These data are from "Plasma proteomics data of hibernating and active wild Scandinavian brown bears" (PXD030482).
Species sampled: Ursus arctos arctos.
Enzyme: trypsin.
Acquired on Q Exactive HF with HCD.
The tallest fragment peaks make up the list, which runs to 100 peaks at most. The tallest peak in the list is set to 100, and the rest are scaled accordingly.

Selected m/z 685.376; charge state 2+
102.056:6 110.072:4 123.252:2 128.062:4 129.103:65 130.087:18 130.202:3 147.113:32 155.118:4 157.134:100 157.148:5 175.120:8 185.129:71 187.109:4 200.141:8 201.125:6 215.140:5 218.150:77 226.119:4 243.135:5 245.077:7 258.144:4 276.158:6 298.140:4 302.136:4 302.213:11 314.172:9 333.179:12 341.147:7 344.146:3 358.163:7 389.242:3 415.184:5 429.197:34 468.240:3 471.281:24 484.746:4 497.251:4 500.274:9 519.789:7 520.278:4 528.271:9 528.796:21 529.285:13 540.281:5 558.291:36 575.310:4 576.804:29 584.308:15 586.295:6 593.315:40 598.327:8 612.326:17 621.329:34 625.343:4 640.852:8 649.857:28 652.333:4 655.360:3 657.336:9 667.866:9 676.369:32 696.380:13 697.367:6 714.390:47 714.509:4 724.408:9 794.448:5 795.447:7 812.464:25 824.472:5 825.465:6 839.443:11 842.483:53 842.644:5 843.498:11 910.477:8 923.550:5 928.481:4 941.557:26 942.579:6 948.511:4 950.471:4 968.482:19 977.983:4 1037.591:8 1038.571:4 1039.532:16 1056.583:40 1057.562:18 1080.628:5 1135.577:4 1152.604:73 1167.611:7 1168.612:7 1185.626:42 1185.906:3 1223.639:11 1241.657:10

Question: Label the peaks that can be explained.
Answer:
mz,ion
147.113,y1
218.150,y2
333.179,y3
558.291,y5
714.390,y6
842.483,y7
941.557,y8
471.281,y8^2+
1056.583,y9
528.796,y9^2+
1185.626,y10
593.315,y10^2+
649.857,y11^2+
185.129,b2
314.172,b3
429.197,b4
528.271,b5
812.464,b7
1152.604,b10
576.804,b10^2+
1223.639,b11
612.326,b11^2+
129.103,y1-H2O
130.087,y1-NH3
200.141,y2-H2O
201.125,y2-NH3
540.281,y5-H2O
696.380,y6-H2O
697.367,y6-NH3
824.472,y7-H2O
825.465,y7-NH3
923.550,y8-H2O
1038.571,y9-H2O
519.789,y9-H2O^2+
520.278,y9-NH3^2+
1167.611,y10-H2O
1168.612,y10-NH3
584.308,y10-H2O^2+
640.852,y11-H2O^2+
794.448,b7-H2O
795.447,b7-NH3
1135.577,b10-NH3
157.134,a2
500.274,a5
676.369,p-H2O^2+
215.140,int(LE-CO)
226.119,int(PQ)
243.135,int(LE)
245.077,int(ED)
341.147,int(PQD)
344.146,int(EDV)
358.163,int(LED)
497.251,int(RPQD)
102.056,E immonium

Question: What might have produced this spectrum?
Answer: ALEDVKRPQDAK (firm)

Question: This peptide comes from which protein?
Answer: Complement C3 (C3, A0A8M1FPW0, Ursus maritimus), residues 1371 to 1382 (shared; other genes: 1).

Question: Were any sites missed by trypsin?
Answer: Missed cleavages: 1; C-terminal to K6.

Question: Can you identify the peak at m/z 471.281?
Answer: What appears at m/z 471.281 is y8^2+, namely the last 8 residues (VKRPQDAK), charge 2+.